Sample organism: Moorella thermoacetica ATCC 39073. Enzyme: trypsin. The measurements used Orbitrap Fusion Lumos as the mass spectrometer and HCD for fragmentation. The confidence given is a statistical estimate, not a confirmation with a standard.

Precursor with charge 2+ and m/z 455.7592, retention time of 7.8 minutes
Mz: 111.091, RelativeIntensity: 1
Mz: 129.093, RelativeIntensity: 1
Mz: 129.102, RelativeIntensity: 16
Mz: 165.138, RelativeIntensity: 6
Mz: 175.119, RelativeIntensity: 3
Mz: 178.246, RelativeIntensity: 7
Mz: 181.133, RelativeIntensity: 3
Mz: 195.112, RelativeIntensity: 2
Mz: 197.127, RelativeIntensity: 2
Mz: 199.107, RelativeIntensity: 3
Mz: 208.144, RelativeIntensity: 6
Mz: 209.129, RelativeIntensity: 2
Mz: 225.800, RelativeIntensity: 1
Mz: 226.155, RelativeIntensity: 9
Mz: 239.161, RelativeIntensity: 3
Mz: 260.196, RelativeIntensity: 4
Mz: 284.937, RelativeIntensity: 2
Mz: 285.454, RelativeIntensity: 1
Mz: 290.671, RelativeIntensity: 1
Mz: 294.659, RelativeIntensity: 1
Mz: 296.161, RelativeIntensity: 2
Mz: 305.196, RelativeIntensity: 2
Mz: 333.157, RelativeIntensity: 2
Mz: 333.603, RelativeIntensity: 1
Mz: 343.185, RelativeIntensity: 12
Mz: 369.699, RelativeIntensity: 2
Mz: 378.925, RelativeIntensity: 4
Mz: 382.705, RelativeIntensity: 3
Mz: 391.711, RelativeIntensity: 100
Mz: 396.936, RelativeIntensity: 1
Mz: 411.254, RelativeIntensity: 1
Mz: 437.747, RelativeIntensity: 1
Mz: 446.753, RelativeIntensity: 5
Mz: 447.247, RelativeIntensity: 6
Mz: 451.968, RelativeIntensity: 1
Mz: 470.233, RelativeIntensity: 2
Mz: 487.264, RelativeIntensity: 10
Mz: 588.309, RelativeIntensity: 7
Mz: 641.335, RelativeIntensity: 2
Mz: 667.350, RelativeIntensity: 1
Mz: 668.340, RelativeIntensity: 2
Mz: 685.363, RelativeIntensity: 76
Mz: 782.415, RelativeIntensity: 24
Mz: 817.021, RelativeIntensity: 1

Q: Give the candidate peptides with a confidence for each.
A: KPPTPQSR
Reliability: very high, 99%

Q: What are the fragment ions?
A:
391.711,y7^2+
685.363,y6
782.415,y7
343.185,y6^2+
487.264,y4
226.155,b2
588.309,y5
447.247,parent-17^2+
208.144,b2-18
446.753,parent-18^2+
382.705,y7-18^2+
199.107,PT internal
175.119,y1
209.129,b2-17
470.233,y4-17
296.161,PPT internal
195.112,PP internal
668.340,y6-17
305.196,b3-18
294.659,y5^2+
667.350,y6-18

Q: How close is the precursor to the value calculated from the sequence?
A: The calculated m/z equals 455.7589; accordingly, the error equals +0.7 ppm.

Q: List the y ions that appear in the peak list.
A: y1, y4, y5, y6 and y7.

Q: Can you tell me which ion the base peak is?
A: The ion at m/z 391.711 is y7^2+, corresponding to the last 7 residues (PPTPQSR), charge 2+.

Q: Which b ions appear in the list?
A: b2.